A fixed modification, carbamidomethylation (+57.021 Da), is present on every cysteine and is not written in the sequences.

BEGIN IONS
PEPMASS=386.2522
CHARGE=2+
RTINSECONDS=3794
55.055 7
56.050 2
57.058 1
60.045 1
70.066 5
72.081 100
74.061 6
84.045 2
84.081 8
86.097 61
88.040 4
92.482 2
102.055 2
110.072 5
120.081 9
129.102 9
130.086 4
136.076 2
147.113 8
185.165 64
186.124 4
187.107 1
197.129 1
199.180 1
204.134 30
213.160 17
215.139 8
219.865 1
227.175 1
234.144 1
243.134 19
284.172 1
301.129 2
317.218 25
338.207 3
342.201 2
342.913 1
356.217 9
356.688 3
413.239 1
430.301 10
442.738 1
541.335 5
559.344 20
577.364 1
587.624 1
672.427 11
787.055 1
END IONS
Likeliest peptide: VLEILGK (confidence 99%)
Modified residues: none
Share of listed intensity explained: 88%
Cleavages seen: 6 of 6
Source protein: Nicotinamide phosphoribosyltransferase (nampt1, A0A8C4IQ94)
Residues: 307-313
Species: Dicentrarchus labrax
Order not fixed by the main ion series: none
Fragment matches: 72.081 imm(V), 185.165 a(2)+, 86.097 imm(L/I), 204.134 y(2)+, 317.218 y(3)+, 559.344 y(5)+, 243.134 internal LE, 213.160 b(2)+, 672.427 y(6)+, 430.301 y(4)+, 356.217 internal LEI, 129.102 y(1)-H2O+, 84.081 imm(K-NH3), 215.139 internal LE-CO, 147.113 y(1)+, 541.335 y(5)-H2O+, 130.086 y(1)-NH3+, 186.124 y(2)-H2O+, 338.207 internal LEI-H2O, 84.045 imm(E-H2O), 342.201 b(3)+, 102.055 imm(E), 227.175 internal IL, 199.180 internal IL-CO, 413.239 internal EILG, 187.107 y(2)-NH3+

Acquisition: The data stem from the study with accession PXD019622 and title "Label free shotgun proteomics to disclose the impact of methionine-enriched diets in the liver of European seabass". The material is from Dicentrarchus labrax. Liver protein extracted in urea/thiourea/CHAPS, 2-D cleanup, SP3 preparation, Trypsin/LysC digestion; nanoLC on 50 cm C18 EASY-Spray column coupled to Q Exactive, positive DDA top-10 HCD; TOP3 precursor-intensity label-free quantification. Digest: trypsin. For these measurements the instrument was Q Exactive.